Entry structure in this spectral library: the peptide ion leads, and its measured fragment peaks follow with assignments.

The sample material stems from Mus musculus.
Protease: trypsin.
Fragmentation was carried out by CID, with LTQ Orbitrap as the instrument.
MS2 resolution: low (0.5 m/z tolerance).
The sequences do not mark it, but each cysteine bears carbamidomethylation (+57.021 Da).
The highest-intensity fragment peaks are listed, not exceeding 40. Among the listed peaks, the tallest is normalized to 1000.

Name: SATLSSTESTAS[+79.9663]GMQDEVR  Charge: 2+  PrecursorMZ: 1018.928
-----
518.17 : 127 y4
629.60 : 65
646.21 : 120 y5
723.07 : 61
741.18 : 96
777.22 : 82 y6 or b8
834.40 : 155 y7
846.34 : 60 b9-H2O
890.77 : 59 y17-H3PO4++
912.31 : 81
940.02 : 56 y17++
952.14 : 73
960.93 : 180
969.82 : 1000 parent-H3PO4++
970.56 : 146
974.34 : 131 y9-H3PO4
979.79 : 151
982.26 : 51
992.03 : 157
1000.79 : 498
1001.40 : 220 y8
1022.00 : 48
1072.21 : 108 y9
1075.44 : 58 y10-H3PO4
1105.16 : 158
1162.40 : 80
1173.35 : 117 y10
1224.43 : 70
1260.43 : 286 y11 or b13
1261.54 : 53
1293.68 : 66
1373.42 : 124 b14-H2O
1391.27 : 96
1490.20 : 52
1501.30 : 50
1519.49 : 89 b15
1577.43 : 55 y14
1634.16 : 88
1763.44 : 79 b17
1862.35 : 55
-----
Est. probability: 95%

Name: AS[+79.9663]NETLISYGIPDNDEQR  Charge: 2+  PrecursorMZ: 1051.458
-----
432.37 : 28
598.28 : 34 b6-H3PO4
661.35 : 103 y5
662.26 : 24 y5 13C
694.29 : 65
711.56 : 113
712.34 : 41
809.27 : 24 b7
855.39 : 34 y7-H2O
873.37 : 1000 y7
874.28 : 269 y7 13C
912.18 : 38
944.53 : 28
961.30 : 28 b9-H3PO4
968.80 : 35
986.13 : 35 y8
993.39 : 56
994.02 : 43
1002.68 : 487 parent-H3PO4++
1013.11 : 49
1018.52 : 37 b10-H3PO4
1033.93 : 113
1035.62 : 43
1080.33 : 30
1113.56 : 63
1114.42 : 83
1131.43 : 344 b11-H3PO4
1132.49 : 119 b11-H3PO4 13C
1194.06 : 49
1206.40 : 54 y10
1207.40 : 33 y10 13C
1211.12 : 153
1212.16 : 73
1229.19 : 48 b11
1230.22 : 66
1293.42 : 350 y11
1294.62 : 90
1406.51 : 46 y12
1620.77 : 25 y14
1833.05 : 36
-----
Est. probability: 90%
Other contenders: ASNET[+79.9663]LISYGIPDNDEQR, 10%